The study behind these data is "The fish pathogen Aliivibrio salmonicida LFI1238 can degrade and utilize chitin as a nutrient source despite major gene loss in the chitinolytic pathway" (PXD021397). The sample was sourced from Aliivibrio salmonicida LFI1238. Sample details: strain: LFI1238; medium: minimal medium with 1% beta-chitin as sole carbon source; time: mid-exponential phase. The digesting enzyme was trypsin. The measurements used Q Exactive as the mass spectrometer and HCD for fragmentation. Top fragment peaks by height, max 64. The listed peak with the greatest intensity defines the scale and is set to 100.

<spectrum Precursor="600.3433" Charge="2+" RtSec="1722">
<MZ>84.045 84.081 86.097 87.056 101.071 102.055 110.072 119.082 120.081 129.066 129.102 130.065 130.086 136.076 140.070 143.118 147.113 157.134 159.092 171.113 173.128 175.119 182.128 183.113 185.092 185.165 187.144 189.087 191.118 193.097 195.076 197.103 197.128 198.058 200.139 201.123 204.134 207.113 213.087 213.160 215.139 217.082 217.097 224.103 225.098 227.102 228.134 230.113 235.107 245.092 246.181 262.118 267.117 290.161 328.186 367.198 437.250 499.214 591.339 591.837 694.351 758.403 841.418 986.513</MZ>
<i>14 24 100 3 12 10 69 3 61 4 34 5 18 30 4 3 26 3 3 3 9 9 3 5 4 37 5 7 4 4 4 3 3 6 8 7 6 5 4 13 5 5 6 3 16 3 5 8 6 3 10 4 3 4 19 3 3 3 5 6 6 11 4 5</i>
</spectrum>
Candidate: HSLVQEFIVK
Confidence in the match: 99%
Elemental formula: C56H90N14O15; Calculated monoisotopic mass: 1198.6710 Da; Error: +0.9 ppm; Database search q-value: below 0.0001; Species: Aliivibrio salmonicida; Observed mass: 1198.672 Da
Fragment assignments:
- 86.10: immonium L/I
- 110.07: immonium H
- 120.08: immonium F
- 185.17: int. LV-CO
- 129.10: y1-H2O
- 147.11: y1
- 84.08: immonium K-NH3
- 130.09: y1-NH3
- 225.10: b2
- 84.05: immonium E-H2O
- 213.16: int. LV
- 101.07: immonium Q
- 246.18: y2
- 102.06: immonium E
- 173.13: int. SL-CO
- 200.14: int. VQ-CO
- 201.12: int. SL
- 694.35: b6
- 591.84: precursor-H2O^2+ M+1
- 228.13: int. VQ
- 591.34: precursor-H2O^2+
- 183.11: int. SL-H2O
- 841.42: b7
- 197.10: a2
- 437.25: b4